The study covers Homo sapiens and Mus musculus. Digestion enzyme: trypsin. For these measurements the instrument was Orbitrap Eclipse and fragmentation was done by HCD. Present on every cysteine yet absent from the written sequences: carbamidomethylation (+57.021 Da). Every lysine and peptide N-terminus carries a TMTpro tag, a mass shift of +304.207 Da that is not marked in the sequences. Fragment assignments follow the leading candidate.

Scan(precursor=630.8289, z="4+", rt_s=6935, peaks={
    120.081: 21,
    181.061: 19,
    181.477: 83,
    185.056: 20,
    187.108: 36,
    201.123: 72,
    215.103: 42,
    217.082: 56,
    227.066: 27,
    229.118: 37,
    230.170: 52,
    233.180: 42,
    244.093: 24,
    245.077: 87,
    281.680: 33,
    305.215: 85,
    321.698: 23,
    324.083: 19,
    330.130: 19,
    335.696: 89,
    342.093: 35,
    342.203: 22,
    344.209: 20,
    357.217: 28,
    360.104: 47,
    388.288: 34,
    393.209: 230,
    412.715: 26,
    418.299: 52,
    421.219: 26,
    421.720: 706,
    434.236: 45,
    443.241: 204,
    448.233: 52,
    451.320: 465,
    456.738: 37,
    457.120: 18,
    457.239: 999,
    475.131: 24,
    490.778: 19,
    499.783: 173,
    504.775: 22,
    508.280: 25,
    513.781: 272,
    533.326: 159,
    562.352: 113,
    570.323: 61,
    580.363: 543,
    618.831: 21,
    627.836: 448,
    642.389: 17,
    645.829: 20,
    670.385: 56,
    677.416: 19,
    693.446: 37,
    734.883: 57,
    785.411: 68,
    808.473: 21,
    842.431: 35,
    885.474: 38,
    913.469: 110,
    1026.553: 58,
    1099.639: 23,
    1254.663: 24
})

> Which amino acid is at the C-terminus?
Residue: lysine (K).

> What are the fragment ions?
187.108 is internal-DV-28; 201.123 is internal-LD-28; 215.103 is internal-DV; 217.082 is internal-DE-28; 227.066 is internal-DE-18; 229.118 is internal-LD; 244.093 is internal-DGA; 245.077 is internal-DE; 281.680 is y2-18(2+); 305.215 is whole tag; 330.130 is internal-DVD; 335.696 is b3(2+); 342.093 is internal-DED-18; 342.203 is internal-ILD; 360.104 is internal-DED; 393.209 is b4(2+); 412.715 is b5-18(2+); 418.299 is b1; 421.720 is b5(2+); 448.233 is b6-18(2+); 451.320 is y1; 457.239 is b6(2+); 475.131 is internal-DEDD; 504.775 is b7-18(2+); 513.781 is b7(2+); 533.326 is b2; 562.352 is y2-18; 570.323 is b8(2+); 580.363 is y2; 618.831 is b9-18(2+); 627.836 is b9(2+); 642.389 is a3; 670.385 is b3; 693.446 is y3; 734.883 is b11(2+); 785.411 is b4; 808.473 is y4; 842.431 is b5; 885.474 is a6; 913.469 is b6; 1026.553 is b7; 1254.663 is b9

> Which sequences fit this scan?
LDHDGAILDVDEDDIEK (99%)